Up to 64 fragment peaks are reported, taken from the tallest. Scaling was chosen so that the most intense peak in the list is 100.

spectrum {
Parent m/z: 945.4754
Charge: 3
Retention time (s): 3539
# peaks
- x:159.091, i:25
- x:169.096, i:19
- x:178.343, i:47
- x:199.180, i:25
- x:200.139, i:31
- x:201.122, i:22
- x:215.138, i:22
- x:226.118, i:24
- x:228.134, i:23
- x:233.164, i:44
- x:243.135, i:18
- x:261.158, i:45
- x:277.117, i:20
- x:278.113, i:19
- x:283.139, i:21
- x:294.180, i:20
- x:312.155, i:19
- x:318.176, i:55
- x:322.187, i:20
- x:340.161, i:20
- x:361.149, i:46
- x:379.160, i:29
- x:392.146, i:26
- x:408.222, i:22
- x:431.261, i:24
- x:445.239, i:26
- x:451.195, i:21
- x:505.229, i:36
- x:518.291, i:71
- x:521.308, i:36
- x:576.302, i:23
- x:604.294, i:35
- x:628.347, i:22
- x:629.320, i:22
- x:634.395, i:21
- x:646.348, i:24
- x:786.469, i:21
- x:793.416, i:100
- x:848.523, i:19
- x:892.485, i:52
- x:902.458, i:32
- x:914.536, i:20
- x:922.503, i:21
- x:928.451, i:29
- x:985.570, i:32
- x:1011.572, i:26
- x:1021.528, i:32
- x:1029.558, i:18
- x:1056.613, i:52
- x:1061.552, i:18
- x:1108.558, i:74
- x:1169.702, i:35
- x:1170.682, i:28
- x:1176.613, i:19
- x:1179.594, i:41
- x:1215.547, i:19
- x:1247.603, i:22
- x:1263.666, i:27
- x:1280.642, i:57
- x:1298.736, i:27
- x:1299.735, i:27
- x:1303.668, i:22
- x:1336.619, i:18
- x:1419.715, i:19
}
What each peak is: 226.118 (AGP internal); 228.134 (LGG internal); 233.164 (a2); 261.158 (b2); 283.139 (PAN internal); 318.176 (y4); 340.161 (GPAN internal); 392.146 (FED internal); 431.261 (y5); 505.229 (b4); 518.291 (y6); 576.302 (a5); 604.294 (b5); 629.320 (y7-NH3); 646.348 (y7); 793.416 (y8); 892.485 (y9); 1021.528 (y10); 1108.558 (y11); 1179.594 (y12); 1280.642 (y13)
What it could be: {"LFEDVLQNGAGPANGATASEVFQSLGGGK": 0.90}
Modifications: none
Molecular formula: C123H192N34O43
Mass error: +5.7 ppm
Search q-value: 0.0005
Observed mass: 2833.404 Da
Likely interfering peptide: GGYTISDDSSGNKPDVILIGTGSELEIAAQAAEVLRK/4 at m/z 944.49, with 278.113 (b3); 379.160 (b4); 914.536 (y8); 985.570 (y9); 1056.613 (y10); 1169.702 (y11); 1298.736 (y12)

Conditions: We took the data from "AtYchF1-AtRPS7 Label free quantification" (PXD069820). The sample comes from Arabidopsis thaliana. The sample was digested using trypsin. Acquisition: HCD on Orbitrap Fusion Lumos.